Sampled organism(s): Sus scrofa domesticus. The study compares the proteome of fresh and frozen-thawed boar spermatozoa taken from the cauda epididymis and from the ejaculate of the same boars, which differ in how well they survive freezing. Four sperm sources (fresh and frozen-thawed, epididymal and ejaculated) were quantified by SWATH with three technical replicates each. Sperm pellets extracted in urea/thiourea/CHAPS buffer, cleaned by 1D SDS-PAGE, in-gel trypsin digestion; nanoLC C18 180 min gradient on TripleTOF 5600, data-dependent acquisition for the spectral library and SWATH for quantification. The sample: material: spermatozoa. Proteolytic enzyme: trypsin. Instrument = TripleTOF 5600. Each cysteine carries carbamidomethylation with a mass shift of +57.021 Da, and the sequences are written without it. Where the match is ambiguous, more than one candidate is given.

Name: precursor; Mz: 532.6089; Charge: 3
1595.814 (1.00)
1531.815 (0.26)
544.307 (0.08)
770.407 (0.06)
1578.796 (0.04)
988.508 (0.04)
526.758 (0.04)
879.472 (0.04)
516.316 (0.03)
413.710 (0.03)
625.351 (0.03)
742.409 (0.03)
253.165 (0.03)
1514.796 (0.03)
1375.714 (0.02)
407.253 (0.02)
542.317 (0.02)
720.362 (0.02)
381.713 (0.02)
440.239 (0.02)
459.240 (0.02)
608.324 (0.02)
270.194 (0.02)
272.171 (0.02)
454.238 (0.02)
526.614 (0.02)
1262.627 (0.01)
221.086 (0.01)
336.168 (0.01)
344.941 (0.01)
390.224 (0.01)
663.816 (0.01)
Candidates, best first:
#1 IRHHPEHM[Oxidation]GGRPR: 0.99
Mods: oxidation on M8
Formula: C66H106N28O17S
Error: +2.3 ppm
Backbone bonds with an ion: 7 of 12
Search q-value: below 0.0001
Observed mass: 1594.805 Da
Labelled peaks:
1595.814	parent
544.307	b4
770.407	b6
988.508	y9-64
526.758	y9(2+)
516.316	a4
413.710	y7(2+)
625.351	y6-64
742.409	a6
253.165	b2-17
407.253	b3
542.317	y5
381.713	y7-64(2+)
270.194	b2
272.171	y2
454.238	b7(2+)
1262.627	y11-64
390.224	b3-17
663.816	y11(2+)